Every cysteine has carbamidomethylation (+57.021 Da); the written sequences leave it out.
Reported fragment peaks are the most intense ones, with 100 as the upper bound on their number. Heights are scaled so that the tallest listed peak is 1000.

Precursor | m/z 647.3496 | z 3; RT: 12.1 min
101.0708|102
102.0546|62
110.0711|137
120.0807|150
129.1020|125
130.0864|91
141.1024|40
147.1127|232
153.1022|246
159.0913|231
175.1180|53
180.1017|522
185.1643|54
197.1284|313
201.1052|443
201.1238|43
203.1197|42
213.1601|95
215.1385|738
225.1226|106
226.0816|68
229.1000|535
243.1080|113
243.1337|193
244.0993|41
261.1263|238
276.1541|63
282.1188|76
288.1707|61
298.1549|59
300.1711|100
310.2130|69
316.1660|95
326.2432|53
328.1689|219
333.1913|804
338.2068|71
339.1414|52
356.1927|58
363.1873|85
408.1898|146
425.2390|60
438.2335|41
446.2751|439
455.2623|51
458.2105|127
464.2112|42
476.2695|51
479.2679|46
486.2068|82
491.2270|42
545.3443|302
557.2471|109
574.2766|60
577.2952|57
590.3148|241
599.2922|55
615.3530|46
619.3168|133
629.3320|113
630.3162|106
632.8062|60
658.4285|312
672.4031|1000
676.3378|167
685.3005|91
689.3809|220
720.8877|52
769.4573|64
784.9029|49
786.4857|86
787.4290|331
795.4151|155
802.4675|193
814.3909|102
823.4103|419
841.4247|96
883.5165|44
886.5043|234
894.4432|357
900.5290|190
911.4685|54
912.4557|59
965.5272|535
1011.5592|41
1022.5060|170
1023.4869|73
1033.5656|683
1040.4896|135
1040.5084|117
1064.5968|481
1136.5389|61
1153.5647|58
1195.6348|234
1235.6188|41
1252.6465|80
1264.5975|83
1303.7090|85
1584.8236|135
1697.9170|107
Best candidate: ELISGHGFAQNQLVIWK
Probability: 0.99
Runners-up: -
Mods: none | Precursor error: -2.4 ppm | Explained intensity: 45% | Cleavages seen: 13 of 16 | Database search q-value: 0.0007 | Measured neutral mass: 1939.027 Da | Order not fixed by the main ion series: E1-L2, S4-G5, G7-F8
Assigned peaks: y2 = 333.1913 | a2 = 215.1385 | y3 = 446.2751 | b8-18 = 823.4103 | b9-18 = 894.4432 | y5 = 658.4285 | y4 = 545.3443 | y1 = 147.1127 | imm(W) = 159.0913 | b2 = 243.1337 | y7 = 900.5290 | b10-18 = 1022.5060 | b7-18 = 676.3378 | imm(F) = 120.0807 | imm(H) = 110.0711 | y14 = 1584.8236 | b6-18 = 619.3168 | y1-18 = 129.1020 | b10 = 1040.5084 | int. QN = 243.1080 | y15 = 1697.9170 | b2-18 = 225.1226 | imm(Q) = 101.0708 | int. IW = 300.1711 | b8 = 841.4247 | int. LV = 213.1601 | y2-17 = 316.1660 | y1-17 = 130.0864 | y6 = 786.4857 | y11 = 1303.7090 | b12-18 = 1264.5975 | int. SGH = 282.1188 | b10-17 = 1023.4869 | b3-18 = 338.2068 | y6-17 = 769.4573 | a1 = 102.0546 | b11-18 = 1136.5389 | b4-18 = 425.2390 | b12-18^2 = 632.8062 | b9 = 912.4557 | int. NQL = 356.1927 | int. LV-28 = 185.1643 | int. LVI = 326.2432 | int. SGHG = 339.1414 | y12^2 = 720.8877 | int. NQLV = 455.2623 | int. IS = 201.1238 | y8-17 = 1011.5592

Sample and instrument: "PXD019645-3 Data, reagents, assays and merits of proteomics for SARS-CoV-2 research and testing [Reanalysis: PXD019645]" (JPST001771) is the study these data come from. Sample conditions: material: cells. enzyme=trypsin. Measurements were performed with Orbitrap Fusion Lumos as the instrument.